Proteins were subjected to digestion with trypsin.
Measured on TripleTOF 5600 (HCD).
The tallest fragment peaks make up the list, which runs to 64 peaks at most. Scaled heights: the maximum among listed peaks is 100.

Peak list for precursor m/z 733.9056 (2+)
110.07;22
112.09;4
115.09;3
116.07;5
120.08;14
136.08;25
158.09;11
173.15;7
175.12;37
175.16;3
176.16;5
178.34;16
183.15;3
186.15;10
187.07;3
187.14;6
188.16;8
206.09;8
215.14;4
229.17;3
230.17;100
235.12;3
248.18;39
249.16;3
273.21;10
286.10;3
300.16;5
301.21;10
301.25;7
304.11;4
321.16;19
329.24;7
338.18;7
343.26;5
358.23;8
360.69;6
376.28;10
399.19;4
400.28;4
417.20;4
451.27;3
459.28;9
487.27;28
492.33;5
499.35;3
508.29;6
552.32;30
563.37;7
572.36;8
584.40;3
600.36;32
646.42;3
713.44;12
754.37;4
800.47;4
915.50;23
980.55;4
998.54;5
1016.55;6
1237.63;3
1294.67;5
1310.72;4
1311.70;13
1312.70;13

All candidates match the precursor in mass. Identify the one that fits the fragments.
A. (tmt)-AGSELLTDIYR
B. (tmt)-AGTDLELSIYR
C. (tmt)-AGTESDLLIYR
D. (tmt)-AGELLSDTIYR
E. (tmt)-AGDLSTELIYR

Answer: D
Matched b and y fragment ions: 7 for A, 7 for B, 7 for C, 14 for D and 6 for E.

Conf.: confident
Peaks accounted for: 175.12 -> y1; 338.18 -> y2; 451.27 -> y3; 552.32 -> y4; 754.37 -> y6; 980.55 -> y8; 301.21 -> b1; 358.23 -> b2; 487.27 -> b3; 600.36 -> b4; 713.44 -> b5; 800.47 -> b6; 915.50 -> b7; 1016.55 -> b8; 158.09 -> y1-NH3; 321.16 -> y2-NH3; 998.54 -> b8-H2O; 273.21 -> a1; 459.28 -> a3; 187.07 -> GE internal; 187.14 -> TI-CO internal; 215.14 -> TI internal; 286.10 -> SDT-H2O internal; 300.16 -> GEL internal; 304.11 -> SDT internal; 417.20 -> LSDT internal; 112.09 -> imm(R-NH3); 136.08 -> imm(Y); 230.17 -> tag ion